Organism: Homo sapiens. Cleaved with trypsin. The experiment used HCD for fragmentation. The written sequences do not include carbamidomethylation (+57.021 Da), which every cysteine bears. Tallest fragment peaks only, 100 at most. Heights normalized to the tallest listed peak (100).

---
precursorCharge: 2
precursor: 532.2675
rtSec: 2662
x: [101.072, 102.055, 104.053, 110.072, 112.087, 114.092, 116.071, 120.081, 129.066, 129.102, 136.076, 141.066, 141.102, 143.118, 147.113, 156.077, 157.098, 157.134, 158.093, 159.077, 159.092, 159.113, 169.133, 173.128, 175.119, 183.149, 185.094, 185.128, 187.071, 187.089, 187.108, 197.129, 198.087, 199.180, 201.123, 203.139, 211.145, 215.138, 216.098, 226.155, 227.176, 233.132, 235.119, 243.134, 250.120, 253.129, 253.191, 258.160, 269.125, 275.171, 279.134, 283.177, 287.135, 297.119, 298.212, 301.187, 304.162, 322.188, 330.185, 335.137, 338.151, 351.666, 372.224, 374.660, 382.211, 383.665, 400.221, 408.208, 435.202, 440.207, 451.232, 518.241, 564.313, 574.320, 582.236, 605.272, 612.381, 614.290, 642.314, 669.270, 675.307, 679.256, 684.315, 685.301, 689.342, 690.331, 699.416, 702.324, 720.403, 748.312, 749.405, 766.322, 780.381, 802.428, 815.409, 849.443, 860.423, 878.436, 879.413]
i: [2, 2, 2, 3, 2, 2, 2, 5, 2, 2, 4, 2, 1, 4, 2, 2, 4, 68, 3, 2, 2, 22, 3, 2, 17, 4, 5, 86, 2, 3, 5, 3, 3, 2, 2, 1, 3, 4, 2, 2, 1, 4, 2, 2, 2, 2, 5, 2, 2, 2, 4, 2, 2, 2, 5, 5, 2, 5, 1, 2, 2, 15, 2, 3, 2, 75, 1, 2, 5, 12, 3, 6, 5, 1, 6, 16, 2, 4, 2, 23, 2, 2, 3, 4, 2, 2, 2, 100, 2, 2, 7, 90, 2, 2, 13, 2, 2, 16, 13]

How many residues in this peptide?
Number of residues: 9.

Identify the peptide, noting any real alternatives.
ALLPSM[+15.9949]MER, 0.98

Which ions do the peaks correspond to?
702.324: y6-CH4SO+, 766.322: y6+, 185.128: b2+, 383.665: y6++, 157.134: a2+, 669.270: y5+, 175.119: y1+, 605.272: y5-CH4SO+, 351.666: y6-CH4SO++, 815.409: y7-CH4SO+, 879.413: y7+, 440.207: y7++, 582.236: y4+, 518.241: y4-CH4SO+, 298.212: b3+, 185.094: PS internal, 435.202: y3+, 157.098: PS-CO internal, 183.149: LP-CO internal, 374.660: y6-H2O++, 211.145: LP internal, 158.093: y1-NH3+, 287.135: y2-NH3+, 304.162: y2+, 748.312: y6-H2O+, 199.180: LL-CO internal, 112.087: imm. R-NH3, 408.208: y7-CH4SO++, 335.137: y5++, 102.055: imm. E, 104.053: imm. M, 227.176: LL internal

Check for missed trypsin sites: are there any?
There are none.

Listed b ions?
b2 and b3.

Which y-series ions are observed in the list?
y1, y2, y3, y4, y5, y6 and y7.